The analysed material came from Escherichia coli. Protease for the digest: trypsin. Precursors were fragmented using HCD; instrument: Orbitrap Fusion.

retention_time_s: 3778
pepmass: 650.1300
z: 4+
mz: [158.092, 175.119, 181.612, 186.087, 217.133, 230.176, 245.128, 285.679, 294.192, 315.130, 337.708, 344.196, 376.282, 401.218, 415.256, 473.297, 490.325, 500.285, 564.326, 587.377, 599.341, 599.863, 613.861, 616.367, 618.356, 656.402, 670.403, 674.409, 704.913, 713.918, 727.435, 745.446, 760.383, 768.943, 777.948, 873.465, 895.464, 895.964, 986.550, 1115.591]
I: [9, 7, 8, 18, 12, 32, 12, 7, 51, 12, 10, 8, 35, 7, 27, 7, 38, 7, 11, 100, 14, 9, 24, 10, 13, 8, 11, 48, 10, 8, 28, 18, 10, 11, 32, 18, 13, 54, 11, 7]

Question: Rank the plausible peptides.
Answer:
* GQPSK[+229.1629]PFVGVLSAGINAASPNK[+229.1629], 0.99

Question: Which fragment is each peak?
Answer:
y1	376.282
y2	490.325
y3	587.377
y3^2	294.192
y4	674.409
y4^2	337.708
y5	745.446
b2	186.087
b5	727.435
b9^2	564.326
b10^2	613.861
b11^2	670.403
b12^2	713.918
b14^2	777.948
y2-NH3	473.297
y3-NH3^2	285.679
y4-H2O	656.402
b12-H2O^2	704.913
b14-H2O^2	768.943
a2	158.092
int PF-CO	217.133
int PF	245.128
int PFV	344.196
int PFVG	401.218

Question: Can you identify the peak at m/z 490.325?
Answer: Peak m/z 490.325 -> y2: the last 2 residues (NK), charge 1+.

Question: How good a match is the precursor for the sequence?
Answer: The mass error is +6.4 ppm, as the calculated m/z is 650.1258.